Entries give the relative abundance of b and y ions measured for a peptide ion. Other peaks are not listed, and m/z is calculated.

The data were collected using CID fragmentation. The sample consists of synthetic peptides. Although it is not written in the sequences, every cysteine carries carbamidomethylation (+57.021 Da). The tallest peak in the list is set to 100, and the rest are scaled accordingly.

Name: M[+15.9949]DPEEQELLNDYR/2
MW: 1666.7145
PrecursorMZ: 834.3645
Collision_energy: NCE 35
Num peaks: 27
263.070 3 b2
338.182 31 y2
360.122 1 b3
397.214 1 y6^2
453.209 12 y3
489.165 4 b4
567.252 42 y4
590.286 1 y9^2
618.208 11 b5
654.807 1 y10^2
680.336 36 y5
703.333 100 y11^2
746.266 11 b6
760.847 2 y12^2
793.420 27 y6
875.309 13 b7
922.463 21 y7
988.393 21 b8
1050.521 22 y8
1101.477 31 b9
1179.564 13 y9
1215.520 9 b10
1308.607 3 y10
1330.547 15 b11
1405.659 23 y11
1493.610 4 b12
1520.686 1 y12

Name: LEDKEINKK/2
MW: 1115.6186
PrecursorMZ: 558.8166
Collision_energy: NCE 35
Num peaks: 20
243.134 25 b2
275.208 6 y2
316.192 1 y5^2
358.161 24 b3
380.240 16 y6^2
389.251 11 y3
421.716 3 b7^2
437.753 100 y7^2
485.764 14 b8^2
486.256 14 b4
502.275 35 y8^2
502.335 35 y4
615.298 15 b5
631.377 44 y5
728.383 54 b6
759.472 33 y6
842.425 23 b7
874.499 55 y7
970.520 72 b8
1003.542 2 y8

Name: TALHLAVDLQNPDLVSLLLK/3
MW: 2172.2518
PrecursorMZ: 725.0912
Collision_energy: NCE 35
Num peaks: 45
260.197 5 y2
286.176 2 b3
287.202 1 y5^2
304.182 1 b6^2
373.281 6 y3
393.278 1 y7^2
411.229 6 b8^2
423.235 3 b4
450.792 2 y8^2
467.771 17 b9^2
486.365 8 y4
499.318 91 y9^2
531.801 39 b10^2
536.319 5 b5
556.340 27 y10^2
573.397 23 y5
588.822 78 b11^2
607.356 11 b6
620.369 14 y11^2
637.349 8 b12^2
672.465 25 y6
676.911 8 y12^2
694.862 15 b13^2
706.425 28 b7
734.424 2 y13^2
751.404 11 b14^2
785.549 12 y7
800.938 9 b15^2
819.477 3 y15^2
821.452 24 b8
844.454 4 b16^2
900.576 11 y8
934.536 18 b9
944.549 3 y17^2
957.538 15 b18^2
997.629 100 y9
1001.091 5 y18^2
1014.080 11 b19^2
1036.609 1 y19^2
1062.594 21 b10
1111.672 44 y10
1176.637 24 b11
1239.731 4 y11
1352.815 1 y12
1388.717 1 b13

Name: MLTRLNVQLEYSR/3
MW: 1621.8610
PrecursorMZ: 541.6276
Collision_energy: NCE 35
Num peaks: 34
175.119 1 y1
213.111 1 y3^2
245.132 9 b2
262.151 4 y2
277.632 1 y4^2
334.174 6 y5^2
346.180 1 b3
365.207 4 b6^2
398.203 8 y6^2
414.742 11 b7^2
425.214 21 y3
447.738 8 y7^2
478.771 29 b8^2
502.281 3 b4
504.759 2 y8^2
535.313 18 b9^2
554.257 39 y4
561.301 1 y9^2
599.834 8 b10^2
615.365 2 b5
639.352 5 y10^2
667.341 52 y5
681.366 10 b11^2
689.875 100 y11^2
724.882 1 b12^2
729.408 9 b6
746.418 37 y12^2
795.400 16 y6
828.476 9 b7
894.468 2 y7
956.535 8 b8
1008.511 1 y8
1069.619 1 b9
1121.595 1 y9

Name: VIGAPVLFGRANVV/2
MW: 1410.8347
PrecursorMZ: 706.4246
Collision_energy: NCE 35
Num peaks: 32
213.160 2 b2
217.155 2 y2
270.181 9 b3
331.198 1 y3
341.218 17 b4
402.235 2 y4
438.259 2 y8^2
438.271 2 b5
505.811 1 b10^2
536.319 34 y10^2
537.340 11 b6
558.336 5 y5
571.838 6 y11^2
598.351 24 b12^2
600.348 12 y12^2
615.357 29 y6
647.885 50 b13^2
650.424 18 b7
656.890 8 y13^2
762.426 27 y7
797.492 14 b8
854.513 4 b9
875.510 16 y8
974.578 3 y9
1010.615 7 b10
1071.631 100 y10
1081.652 7 b11
1142.668 2 y11
1195.695 6 b12
1199.690 14 y12
1294.763 1 b13
1312.774 1 y13

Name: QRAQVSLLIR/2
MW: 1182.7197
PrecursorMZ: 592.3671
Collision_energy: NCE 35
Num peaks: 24
175.119 12 y1
285.167 6 b2
288.203 4 y2
292.169 5 b5^2
301.205 1 y5^2
356.204 1 b3
392.227 3 b7^2
401.287 5 y3
414.769 1 y7^2
448.769 3 b8^2
450.287 4 y8^2
484.263 3 b4
505.311 1 b9^2
514.371 6 y4
528.338 36 y9^2
583.331 100 b5
601.403 18 y5
670.363 3 b6
700.472 13 y6
783.447 12 b7
828.530 8 y7
896.531 20 b8
899.567 29 y8
1009.615 19 b9

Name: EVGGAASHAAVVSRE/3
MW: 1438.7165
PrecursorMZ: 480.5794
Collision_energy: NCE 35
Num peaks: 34
148.060 4 y1
196.100 1 y3^2
229.118 5 b2
245.635 19 y4^2
286.140 2 b3
295.169 24 y5^2
304.162 6 y2
330.687 2 y6^2
343.161 1 b4
355.167 1 b8^2
391.194 62 y3
414.198 2 b5
426.204 11 b10^2
434.735 9 y8^2
475.738 1 b11^2
490.262 100 y4
513.770 73 y10^2
525.272 3 b12^2
549.289 20 y11^2
568.788 1 b13^2
572.267 1 b7
577.799 8 y12^2
589.330 52 y5
606.310 59 y13^2
646.839 5 b14^2
655.844 1 y14^2
660.367 7 y6
709.326 1 b8
731.405 9 y7
780.363 1 b9
851.401 2 b10
868.464 1 y8
950.469 1 b11
955.496 1 y9

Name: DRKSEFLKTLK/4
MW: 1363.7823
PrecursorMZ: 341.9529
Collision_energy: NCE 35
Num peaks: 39
134.082 1 b3^3
147.113 47 y1
163.092 1 b4^3
163.785 1 y4^3
181.126 14 y3^2
200.619 6 b3^2
206.106 2 b5^3
244.135 32 b4^2
245.173 28 y4^2
250.502 6 y6^3
255.129 10 b6^3
260.197 41 y2
272.135 12 b2
293.516 7 y7^3
301.715 18 y5^2
308.656 42 b5^2
322.527 27 y8^3
335.522 41 b8^3
361.245 37 y3
365.225 8 y9^3
369.205 13 b9^3
375.250 25 y6^2
382.190 26 b6^2
400.230 25 b3
406.900 83 b10^3
417.259 9 y10^3
438.732 33 b7^2
483.287 15 y8^2
487.262 9 b4
489.340 7 y4
502.780 100 b8^2
547.334 3 y9^2
553.304 9 b9^2
602.424 2 y5
616.305 6 b5
625.385 1 y10^2
749.492 1 y6
763.373 2 b6
876.457 2 b7

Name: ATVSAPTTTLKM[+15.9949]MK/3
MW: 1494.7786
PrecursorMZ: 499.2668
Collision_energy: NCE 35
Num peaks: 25
173.092 6 b2
213.098 1 y3^2
272.160 1 b3
277.145 1 y4^2
278.153 1 y2
359.193 2 b4
384.211 1 y6^2
425.189 3 y3
430.230 2 b5
485.259 1 y8^2
527.282 1 b6
533.785 10 y9^2
536.306 1 b11^2
553.284 1 y4
569.304 13 y10^2
612.820 36 y11^2
628.330 1 b7
662.354 100 y12^2
666.368 1 y5
675.344 1 b13^2
712.878 2 y13^2
729.378 1 b8
767.415 1 y6
830.425 1 b9
868.463 1 y7

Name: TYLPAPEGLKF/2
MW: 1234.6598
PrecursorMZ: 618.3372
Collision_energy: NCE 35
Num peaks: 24
265.118 37 b2
294.181 35 y2
297.168 1 y5^2
345.695 1 y6^2
378.202 27 b3
381.213 1 y7^2
407.265 1 y3
429.740 9 y8^2
464.287 1 y4
475.255 1 b4
486.282 40 y9^2
535.798 2 b10^2
546.292 5 b5
593.329 1 y5
643.345 1 b6
690.382 9 y6
761.419 2 y7
772.388 1 b7
829.409 1 b8
858.472 100 y8
942.493 50 b9
971.556 21 y9
1070.588 1 b10
1134.619 1 y10

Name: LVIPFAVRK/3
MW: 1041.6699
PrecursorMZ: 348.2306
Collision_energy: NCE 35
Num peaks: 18
147.113 1 y1
152.111 1 y2^2
201.645 1 y3^2
213.160 12 b2
237.163 1 y4^2
303.214 3 y2
310.698 1 y5^2
326.244 3 b3
359.224 10 y6^2
402.282 2 y3
415.766 100 y7^2
423.297 1 b4
465.300 22 y8^2
473.319 2 y4
570.365 1 b5
620.388 1 y5
641.402 1 b6
717.441 1 y6